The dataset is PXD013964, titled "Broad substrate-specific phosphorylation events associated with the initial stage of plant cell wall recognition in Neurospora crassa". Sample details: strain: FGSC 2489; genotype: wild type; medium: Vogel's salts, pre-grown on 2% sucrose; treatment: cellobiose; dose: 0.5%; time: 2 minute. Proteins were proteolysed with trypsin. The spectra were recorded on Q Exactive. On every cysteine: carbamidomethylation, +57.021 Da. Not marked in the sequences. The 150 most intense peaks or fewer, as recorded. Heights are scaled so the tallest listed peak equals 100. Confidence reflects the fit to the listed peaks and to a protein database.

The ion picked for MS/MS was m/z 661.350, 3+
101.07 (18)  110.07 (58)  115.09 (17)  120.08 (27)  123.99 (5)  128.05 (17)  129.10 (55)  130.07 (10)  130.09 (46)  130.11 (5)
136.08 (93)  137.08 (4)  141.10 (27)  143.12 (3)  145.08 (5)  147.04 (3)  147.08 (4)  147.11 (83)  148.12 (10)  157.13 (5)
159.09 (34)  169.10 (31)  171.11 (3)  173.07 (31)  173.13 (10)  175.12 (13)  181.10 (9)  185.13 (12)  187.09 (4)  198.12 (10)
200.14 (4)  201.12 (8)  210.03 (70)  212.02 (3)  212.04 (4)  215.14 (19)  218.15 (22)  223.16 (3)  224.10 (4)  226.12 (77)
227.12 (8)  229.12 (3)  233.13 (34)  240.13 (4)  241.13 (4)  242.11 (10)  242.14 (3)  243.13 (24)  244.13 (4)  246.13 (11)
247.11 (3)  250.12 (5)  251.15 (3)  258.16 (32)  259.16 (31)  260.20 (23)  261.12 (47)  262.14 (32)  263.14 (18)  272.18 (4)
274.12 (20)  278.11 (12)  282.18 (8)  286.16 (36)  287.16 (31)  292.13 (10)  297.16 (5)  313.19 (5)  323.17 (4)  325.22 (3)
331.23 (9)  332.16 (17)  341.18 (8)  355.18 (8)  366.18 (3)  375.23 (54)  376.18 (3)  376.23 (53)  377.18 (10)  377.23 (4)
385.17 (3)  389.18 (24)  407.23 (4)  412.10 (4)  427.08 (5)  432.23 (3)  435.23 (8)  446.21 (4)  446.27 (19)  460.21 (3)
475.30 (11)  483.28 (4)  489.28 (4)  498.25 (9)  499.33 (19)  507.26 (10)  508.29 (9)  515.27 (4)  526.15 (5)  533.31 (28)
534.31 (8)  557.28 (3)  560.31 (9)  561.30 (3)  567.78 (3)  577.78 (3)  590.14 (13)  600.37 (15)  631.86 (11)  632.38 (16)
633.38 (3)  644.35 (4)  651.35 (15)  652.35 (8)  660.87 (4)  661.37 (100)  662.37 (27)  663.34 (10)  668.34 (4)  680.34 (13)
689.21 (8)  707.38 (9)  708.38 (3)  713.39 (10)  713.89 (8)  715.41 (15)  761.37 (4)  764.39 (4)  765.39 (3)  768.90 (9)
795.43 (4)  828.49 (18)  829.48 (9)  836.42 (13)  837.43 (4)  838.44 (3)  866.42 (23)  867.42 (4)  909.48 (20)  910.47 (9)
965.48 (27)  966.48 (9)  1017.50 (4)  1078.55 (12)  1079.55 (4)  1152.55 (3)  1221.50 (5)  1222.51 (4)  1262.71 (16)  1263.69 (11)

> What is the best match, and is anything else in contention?
YPAPQYPSLHLDTPALAK [0.99]

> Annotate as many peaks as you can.
y1 = 147.11 | y2 = 218.15 | y3 = 331.23 | y5 = 499.33 | y6 = 600.37 | y7 = 715.41 | y8 = 828.49 | y9^2+ = 483.28 | y12 = 1262.71 | y12^2+ = 631.86 | y13^2+ = 713.39 | b2 = 261.12 | b3 = 332.16 | b5 = 557.28 | b9 = 1017.50 | b10^2+ = 577.78 | y1-18 = 129.10 | y1-17 = 130.09 | y2-18 = 200.14 | y2-17 = 201.12 | y14-17^2+ = 768.90 | b17-18^2+ = 909.48 | a2 = 233.13 | internal-PAL = 282.18 | internal-APQ = 297.16 | internal-HLD = 366.18 | internal-DTPA = 385.17 | internal-PQY = 389.18 | internal-PSLH = 435.23 | Imm-Q = 101.07 | Imm-H = 110.07 | Imm-Y = 136.08 | y1-18 isotope = 130.11 | Imm-Y isotope = 137.08 | y1 isotope = 148.12 | y13^2+ isotope = 713.89

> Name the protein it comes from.
Uncharacterized protein (NCU02888, Q7SHL6), residues 96 to 113.

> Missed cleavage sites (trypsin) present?
It has none.

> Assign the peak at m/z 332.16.
m/z 332.16: b3, the first 3 residues (YPA), charge 1+.